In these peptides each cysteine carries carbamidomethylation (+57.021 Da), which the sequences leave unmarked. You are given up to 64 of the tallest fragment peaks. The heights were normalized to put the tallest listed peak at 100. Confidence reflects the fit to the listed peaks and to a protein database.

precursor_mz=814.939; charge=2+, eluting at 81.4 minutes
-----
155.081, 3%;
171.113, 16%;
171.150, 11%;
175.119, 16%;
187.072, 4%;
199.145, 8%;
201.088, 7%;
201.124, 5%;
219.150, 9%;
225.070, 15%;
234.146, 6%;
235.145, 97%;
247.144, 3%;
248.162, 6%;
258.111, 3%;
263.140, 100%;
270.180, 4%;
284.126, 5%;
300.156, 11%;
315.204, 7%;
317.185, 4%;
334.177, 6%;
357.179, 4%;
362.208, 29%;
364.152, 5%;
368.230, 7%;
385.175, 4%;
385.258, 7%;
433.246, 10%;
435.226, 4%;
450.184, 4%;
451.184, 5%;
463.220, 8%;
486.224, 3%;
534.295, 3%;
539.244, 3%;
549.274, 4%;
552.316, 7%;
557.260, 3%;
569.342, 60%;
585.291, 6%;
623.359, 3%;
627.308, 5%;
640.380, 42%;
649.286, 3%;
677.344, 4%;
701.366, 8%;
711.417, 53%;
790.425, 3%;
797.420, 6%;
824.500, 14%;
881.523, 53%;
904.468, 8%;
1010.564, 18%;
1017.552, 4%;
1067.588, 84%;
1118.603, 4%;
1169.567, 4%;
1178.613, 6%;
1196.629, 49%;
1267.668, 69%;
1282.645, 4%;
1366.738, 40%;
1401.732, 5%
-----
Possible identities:
1. YVVAEGEGLAAPSPLR	confident, 99%
Monoisotopic mass: 1627.8570 Da | Explained intensity: 82% | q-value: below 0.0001 | Source protein: Phosphatidylinositol-3-phosphatase SAC1 (A0A8R2R6M3) | Protein positions: 500-515 | Residues whose order the peaks leave open: Y1-V2, P12-S13, P14-L15
Annotated peaks:
171.11 → internal VA
171.15 → internal VV-CO
175.12 → y1
187.07 → internal EG
199.15 → internal VV
201.09 → internal AE
235.15 → a2
258.11 → internal AEG
263.14 → b2
270.18 → internal VVA
300.16 → internal VAE
357.18 → internal VAEG
362.21 → b3
368.23 → y3-NH3
385.26 → y3
433.25 → b4
534.30 → y11++
552.32 → y5-NH3
569.34 → y5
623.36 → y6-NH3
640.38 → y6
711.42 → y7
824.50 → y8
881.52 → y9
1010.56 → y10
1067.59 → y11
1178.61 → y12-H2O
1196.63 → y12
1267.67 → y13
1366.74 → y14
Probable co-eluting peptide: EVPGETINLQTCLR [z=2] - y5 677.34, y6 790.43, y7 904.47, y8 1017.55, y9 1118.60

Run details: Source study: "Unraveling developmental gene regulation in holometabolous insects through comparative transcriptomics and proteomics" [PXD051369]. The sample material stems from Bombyx mori. Experimental condition: material: whole animal; time: pupa, day 3 post-pupation; stage: pupa. Protease for the digest: trypsin. The peptide ions were fragmented by HCD; the mass spectrometer was Orbitrap Exploris 480.